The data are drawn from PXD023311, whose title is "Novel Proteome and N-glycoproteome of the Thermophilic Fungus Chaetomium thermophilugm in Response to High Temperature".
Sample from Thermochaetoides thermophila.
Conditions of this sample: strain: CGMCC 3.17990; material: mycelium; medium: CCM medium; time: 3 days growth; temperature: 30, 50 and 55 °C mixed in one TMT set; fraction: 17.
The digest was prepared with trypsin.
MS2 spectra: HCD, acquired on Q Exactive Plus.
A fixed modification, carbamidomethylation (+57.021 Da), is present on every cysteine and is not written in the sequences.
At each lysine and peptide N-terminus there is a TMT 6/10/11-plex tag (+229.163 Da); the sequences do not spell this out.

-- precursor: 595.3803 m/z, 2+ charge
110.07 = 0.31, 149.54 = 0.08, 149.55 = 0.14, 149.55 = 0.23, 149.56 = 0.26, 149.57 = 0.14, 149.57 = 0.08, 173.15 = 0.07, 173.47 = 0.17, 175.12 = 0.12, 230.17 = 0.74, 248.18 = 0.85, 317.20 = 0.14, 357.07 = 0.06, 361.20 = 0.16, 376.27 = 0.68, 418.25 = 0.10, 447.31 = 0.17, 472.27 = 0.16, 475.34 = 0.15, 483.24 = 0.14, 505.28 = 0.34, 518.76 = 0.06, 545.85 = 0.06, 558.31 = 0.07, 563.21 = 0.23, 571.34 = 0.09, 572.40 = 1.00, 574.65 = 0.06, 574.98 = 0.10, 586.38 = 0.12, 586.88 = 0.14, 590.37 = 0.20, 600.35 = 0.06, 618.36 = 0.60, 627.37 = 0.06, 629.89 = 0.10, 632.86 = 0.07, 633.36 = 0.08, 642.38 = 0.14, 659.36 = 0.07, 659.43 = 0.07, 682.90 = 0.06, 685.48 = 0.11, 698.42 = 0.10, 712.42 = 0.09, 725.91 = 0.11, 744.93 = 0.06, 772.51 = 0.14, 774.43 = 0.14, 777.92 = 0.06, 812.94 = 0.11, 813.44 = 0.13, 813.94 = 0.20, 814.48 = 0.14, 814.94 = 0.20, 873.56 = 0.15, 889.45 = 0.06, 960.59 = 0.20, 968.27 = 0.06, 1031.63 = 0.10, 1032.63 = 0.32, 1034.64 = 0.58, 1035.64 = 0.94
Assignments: 376.27: y1 +K | 475.34: y2 +V | 572.40: y3 +P | 685.48: y4 +L | 772.51: y5 +S | 873.56: y6 +T | 317.20: b1 +S | 418.25: b2 +T | 505.28: b3 +S | 618.36: b4 +L | 600.35: b4-H2O | 590.37: a4 | 586.38: p-H2O(2+) | 230.17: tag ion | 586.88: p-H2O(2+)+i
Peptide matches:
#1 STSLPVK, very strong
Modified residues: only the fixed ones
Elemental formula: C48[13C]8H98N10[15N]2O15
Intensity explained: 37%
Source protein: Glycosyl transferase CAP10 domain-containing protein (CTHT_0049090, G0SB68)
Position in protein: 511-517
Taxon: Chaetomium thermophilum
Measured neutral mass: 1188.746 Da